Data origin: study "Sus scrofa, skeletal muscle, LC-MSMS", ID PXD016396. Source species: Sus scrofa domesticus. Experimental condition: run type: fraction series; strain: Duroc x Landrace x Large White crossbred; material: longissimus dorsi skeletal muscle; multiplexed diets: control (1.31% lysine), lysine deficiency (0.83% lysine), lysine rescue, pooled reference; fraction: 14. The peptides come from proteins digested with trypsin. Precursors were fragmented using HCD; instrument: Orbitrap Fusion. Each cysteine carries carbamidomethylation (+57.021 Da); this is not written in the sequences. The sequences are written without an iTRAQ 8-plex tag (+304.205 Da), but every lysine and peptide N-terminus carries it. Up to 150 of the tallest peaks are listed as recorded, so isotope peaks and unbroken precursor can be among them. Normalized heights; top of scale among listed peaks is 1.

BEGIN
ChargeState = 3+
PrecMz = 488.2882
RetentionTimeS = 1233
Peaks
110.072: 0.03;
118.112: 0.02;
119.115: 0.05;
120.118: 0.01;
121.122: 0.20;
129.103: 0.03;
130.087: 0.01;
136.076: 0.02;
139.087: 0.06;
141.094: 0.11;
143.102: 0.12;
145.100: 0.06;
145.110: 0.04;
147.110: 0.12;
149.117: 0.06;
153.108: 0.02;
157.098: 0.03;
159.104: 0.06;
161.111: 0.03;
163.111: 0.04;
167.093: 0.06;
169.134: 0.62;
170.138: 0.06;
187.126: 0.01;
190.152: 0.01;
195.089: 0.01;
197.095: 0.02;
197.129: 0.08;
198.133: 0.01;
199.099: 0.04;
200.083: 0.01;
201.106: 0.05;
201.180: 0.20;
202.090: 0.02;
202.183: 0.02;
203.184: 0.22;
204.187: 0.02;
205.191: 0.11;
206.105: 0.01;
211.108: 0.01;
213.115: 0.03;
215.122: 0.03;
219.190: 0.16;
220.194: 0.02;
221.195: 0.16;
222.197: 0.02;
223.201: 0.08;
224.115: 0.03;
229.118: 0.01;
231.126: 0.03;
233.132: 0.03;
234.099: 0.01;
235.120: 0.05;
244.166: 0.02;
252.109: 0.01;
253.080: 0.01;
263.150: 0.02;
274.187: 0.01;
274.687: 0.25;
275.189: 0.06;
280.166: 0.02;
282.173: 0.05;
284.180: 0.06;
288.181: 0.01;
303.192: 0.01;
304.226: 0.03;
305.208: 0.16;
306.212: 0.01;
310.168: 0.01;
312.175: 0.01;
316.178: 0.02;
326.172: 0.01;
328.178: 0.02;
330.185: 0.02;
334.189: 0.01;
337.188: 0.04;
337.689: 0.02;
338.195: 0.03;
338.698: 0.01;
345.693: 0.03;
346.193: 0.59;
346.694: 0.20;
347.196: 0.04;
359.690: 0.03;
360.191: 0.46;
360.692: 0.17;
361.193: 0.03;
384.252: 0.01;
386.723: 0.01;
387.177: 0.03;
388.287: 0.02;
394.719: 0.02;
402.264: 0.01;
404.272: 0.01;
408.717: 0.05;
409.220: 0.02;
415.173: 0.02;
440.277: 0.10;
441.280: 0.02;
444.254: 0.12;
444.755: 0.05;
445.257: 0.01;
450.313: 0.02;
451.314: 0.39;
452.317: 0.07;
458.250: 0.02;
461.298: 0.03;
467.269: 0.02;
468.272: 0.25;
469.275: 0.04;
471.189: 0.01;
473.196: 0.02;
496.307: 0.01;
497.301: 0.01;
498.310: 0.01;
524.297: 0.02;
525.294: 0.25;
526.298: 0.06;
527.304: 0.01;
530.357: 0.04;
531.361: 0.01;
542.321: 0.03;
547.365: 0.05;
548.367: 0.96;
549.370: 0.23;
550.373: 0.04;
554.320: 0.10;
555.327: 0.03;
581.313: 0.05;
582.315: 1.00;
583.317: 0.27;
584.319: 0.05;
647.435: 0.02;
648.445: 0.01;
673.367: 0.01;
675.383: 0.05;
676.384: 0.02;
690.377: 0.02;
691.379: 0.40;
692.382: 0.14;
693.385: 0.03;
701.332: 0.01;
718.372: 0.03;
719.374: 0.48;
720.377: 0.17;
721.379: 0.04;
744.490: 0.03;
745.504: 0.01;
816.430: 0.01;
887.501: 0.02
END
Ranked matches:
1. YGGHPVPK (prob. 0.99)
Molecular formula: C54[13C]14H107N17[15N]2O16; Calculated mass: 1461.8554 Da; Matched intensity: 62%; Bond coverage: 7 of 7; Order not shown by the fragments: none
Annotation: 582.315 = b3 | 548.367 = y2 | 169.134 = int. PV-28 | 719.374 = b4 | 360.191 = b4^2+ | 691.379 = a4 | 451.314 = y1 | 583.317 = b3 isotope | 274.687 = y2^2+ | 468.272 = b1 | 525.294 = b2 | 549.370 = y2 isotope | 121.122 = reporter ion | 360.692 = b4^2+ isotope | 720.377 = b4 isotope | 692.382 = a4 isotope | 440.277 = a1 | 554.320 = a3 | 197.129 = int. PV | 452.317 = y1 isotope | 170.138 = int. PV-28 isotope | 526.298 = b2 isotope | 275.189 = y2^2+ isotope | 408.717 = b5^2+ | 119.115 = reporter ion | 584.319 = b3 2nd isotope | 469.275 = b1 isotope | 721.379 = b4 2nd isotope | 530.357 = y2-18 | 550.373 = y2 2nd isotope | 744.490 = y4 | 361.193 = b4^2+ 2nd isotope | 110.072 = imm. H | 555.327 = a3 isotope | 693.385 = a4 2nd isotope | 118.112 = reporter ion | 647.435 = y3 | 409.220 = b5^2+ isotope | 441.280 = a1 isotope | 136.076 = imm. Y | 458.250 = b6^2+ | 252.109 = int. GGH | 497.301 = a2 | 198.133 = int. PV isotope | 816.430 = b5 | 531.361 = y2-18 isotope | 527.304 = b2 2nd isotope | 648.445 = y3 isotope | 120.118 = reporter ion